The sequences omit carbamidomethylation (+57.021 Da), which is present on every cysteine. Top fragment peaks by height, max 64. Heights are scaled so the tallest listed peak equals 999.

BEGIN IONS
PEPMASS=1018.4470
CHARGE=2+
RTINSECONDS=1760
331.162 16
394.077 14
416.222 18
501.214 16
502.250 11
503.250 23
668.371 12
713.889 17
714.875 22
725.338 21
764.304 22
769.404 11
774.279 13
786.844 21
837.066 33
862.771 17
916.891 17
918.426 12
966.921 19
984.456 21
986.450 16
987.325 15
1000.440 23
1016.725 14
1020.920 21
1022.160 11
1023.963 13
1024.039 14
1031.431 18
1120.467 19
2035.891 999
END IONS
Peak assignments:
416.222,y4
503.250,y5 +S
1031.431,y10
1120.467,b9
916.891,b16++
774.279,b6-NH3
2035.891,precursor
Proposed peptide: MDRDICITN[+0.9840]GPCVSPDGK
Reliability: 0.60
Precursor neutral mass: 2034.879 Da

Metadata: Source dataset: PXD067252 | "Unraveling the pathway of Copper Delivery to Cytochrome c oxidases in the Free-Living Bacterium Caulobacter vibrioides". Organism of origin: Caulobacter vibrioides NA1000. The sample: strain: NA1000; material: whole cells. Protein cleavage by trypsin. Spectra were acquired on timsTOF Pro.